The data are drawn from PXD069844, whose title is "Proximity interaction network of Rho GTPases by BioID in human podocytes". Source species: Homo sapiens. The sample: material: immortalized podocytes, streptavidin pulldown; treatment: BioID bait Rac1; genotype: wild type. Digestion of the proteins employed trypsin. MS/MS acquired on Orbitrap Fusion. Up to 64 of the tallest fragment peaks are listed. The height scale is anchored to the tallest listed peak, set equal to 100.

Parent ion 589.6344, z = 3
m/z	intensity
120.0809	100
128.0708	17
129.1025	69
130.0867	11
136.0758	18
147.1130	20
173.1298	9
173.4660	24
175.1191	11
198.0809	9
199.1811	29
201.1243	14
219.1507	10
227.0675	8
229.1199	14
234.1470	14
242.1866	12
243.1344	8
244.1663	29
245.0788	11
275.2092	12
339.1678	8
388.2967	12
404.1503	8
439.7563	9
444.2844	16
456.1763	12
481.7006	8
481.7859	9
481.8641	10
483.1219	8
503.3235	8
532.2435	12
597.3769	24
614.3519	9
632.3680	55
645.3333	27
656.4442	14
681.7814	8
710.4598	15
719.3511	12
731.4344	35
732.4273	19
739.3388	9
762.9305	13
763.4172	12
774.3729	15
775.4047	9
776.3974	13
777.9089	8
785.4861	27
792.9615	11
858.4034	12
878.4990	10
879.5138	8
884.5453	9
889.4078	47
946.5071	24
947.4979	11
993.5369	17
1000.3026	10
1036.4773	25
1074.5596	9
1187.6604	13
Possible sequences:
1. KLC[+58.0055]ELEDFVEDLKK, probability 0.99
Mods: carboxymethylation on C3; Calculated mass: 1765.8808 Da; Precursor mass error: +0.3 ppm; Bond coverage: 11 of 13; Protein match: Sickle tail protein homolog (KIAA1217, Q5T5P2); Residues: 724-737; Neutral mass: 1765.881 Da; Order not fixed by the main ion series: K1-L2, C3-E4
Marked peaks:
120.0809  immonium F
129.1025  y1-H2O
130.0867  y1-NH3
147.1130  y1
201.1243  int(VE-CO)
227.0675  int(ED-H2O)
229.1199  int(VE)
242.1866  b2
243.1344  int(EL)
245.0788  int(ED)
275.2092  y2
388.2967  y3
404.1503  int(LC[+58.0055]E)
439.7563  y7(2+)
503.3235  y4
532.2435  b4
614.3519  y5-H2O
632.3680  y5
645.3333  b5
681.7814  b11-NH3(2+)
731.4344  y6
774.3729  b6
878.4990  y7
889.4078  b7
993.5369  y8
1036.4773  b8